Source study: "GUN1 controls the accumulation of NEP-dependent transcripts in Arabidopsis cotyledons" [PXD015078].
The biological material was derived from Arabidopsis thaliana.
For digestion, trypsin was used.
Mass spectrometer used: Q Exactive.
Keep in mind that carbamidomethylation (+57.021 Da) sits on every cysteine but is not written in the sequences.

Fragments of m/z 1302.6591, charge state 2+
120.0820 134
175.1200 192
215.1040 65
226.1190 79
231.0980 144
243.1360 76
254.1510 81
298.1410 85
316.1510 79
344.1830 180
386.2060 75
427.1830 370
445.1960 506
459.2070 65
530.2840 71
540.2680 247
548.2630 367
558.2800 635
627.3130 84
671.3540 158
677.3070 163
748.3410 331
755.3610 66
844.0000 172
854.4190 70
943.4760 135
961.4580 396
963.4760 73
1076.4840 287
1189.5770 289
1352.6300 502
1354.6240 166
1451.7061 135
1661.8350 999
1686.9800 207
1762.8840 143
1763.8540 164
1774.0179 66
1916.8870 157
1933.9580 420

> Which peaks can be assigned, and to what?
y15 (1661.8350); b5 (558.2800); b4 (445.1960); y12 (1352.6300); y18 (1933.9580); y9 (961.4580); b4-H2O (427.1830); y5 (548.2630); y7 (748.3410); y11 (1189.5770); y10 (1076.4840); b5-H2O (540.2680); y1 (175.1200); int. TEL (344.1830); y6 (677.3070); int. TE (231.0980); y16 (1762.8840); y13 (1451.7061); b9 (943.4760); b3-H2O (298.1410); b3 (316.1510); int. EL (243.1360); int. IGNT (386.2060); a5 (530.2840); b2 (215.1040)

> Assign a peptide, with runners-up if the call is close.
#1 DVTELIGNTPLVYLN(+0.98)NVAEGCVGR - very strong, 98%

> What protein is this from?
Cysteine synthase 1 (OASA1, P47998), residues 8 to 31; it is shared, with other genes numbering 2.